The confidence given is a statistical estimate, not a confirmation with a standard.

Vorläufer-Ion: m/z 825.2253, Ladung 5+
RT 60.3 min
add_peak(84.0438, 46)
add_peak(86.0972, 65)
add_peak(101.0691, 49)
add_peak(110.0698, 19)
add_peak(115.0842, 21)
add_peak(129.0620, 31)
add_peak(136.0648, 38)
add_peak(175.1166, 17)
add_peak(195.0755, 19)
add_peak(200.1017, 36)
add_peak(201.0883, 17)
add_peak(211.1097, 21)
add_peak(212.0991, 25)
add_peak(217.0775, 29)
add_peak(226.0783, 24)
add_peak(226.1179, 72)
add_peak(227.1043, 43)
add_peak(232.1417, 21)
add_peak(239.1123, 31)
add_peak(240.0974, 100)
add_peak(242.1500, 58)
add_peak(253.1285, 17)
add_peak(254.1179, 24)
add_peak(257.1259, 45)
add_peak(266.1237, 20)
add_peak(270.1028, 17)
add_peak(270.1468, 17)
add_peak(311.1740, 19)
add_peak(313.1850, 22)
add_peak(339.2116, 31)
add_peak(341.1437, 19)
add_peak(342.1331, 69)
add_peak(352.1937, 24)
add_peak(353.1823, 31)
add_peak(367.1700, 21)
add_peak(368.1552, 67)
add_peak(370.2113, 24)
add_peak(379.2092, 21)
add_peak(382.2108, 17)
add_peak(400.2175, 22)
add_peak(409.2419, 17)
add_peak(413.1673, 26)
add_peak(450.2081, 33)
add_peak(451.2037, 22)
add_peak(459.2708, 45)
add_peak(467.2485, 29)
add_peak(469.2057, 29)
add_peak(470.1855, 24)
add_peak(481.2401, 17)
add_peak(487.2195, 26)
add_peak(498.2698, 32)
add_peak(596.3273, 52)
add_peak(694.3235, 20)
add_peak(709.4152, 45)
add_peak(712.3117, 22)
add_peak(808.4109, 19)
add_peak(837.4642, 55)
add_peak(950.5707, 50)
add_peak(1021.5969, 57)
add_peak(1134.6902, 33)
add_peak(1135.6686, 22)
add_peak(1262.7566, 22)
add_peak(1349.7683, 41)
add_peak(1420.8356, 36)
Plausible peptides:
1. QAADTPQIQQLQQQVEQNPEDAQLASQLALQLHQVGR: fairly high
Modified residues: none | Residues whose order the peaks leave open: Q1-A2, A3-T5, P6-Q7, I8-L24, Q34-V35
Assignments: 175.1166 = y1; 232.1417 = y2; 459.2708 = y4; 596.3273 = y5; 709.4152 = y6; 837.4642 = y7; 950.5707 = y8; 1021.5969 = y9; 1134.6902 = y10; 1262.7566 = y11; 1349.7683 = y12; 1420.8356 = y13; 200.1017 = b2; 487.2195 = b5; 712.3117 = b7; 467.2485 = y8-NH3 2+; 253.1285 = b3-H2O; 254.1179 = b3-NH3; 368.1552 = b4-H2O; 469.2057 = b5-H2O; 470.1855 = b5-NH3; 694.3235 = b7-H2O; 808.4109 = b8-NH3; 101.0691 = a1; 226.1179 = internal PQ; 227.1043 = internal PE; 242.1500 = internal QI; 257.1259 = internal QQ; 266.1237 = internal HQ; 313.1850 = internal AQL; 341.1437 = internal NPE; 342.1331 = internal PED; 370.2113 = internal QIQ; 379.2092 = internal QLH; 400.2175 = internal QLAS; 413.1673 = internal PEDA; 498.2698 = internal QIQQ; 84.0438 = E-H2O immonium; 86.0972 = L/I immonium; 110.0698 = H immonium

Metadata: Digestion: trypsin.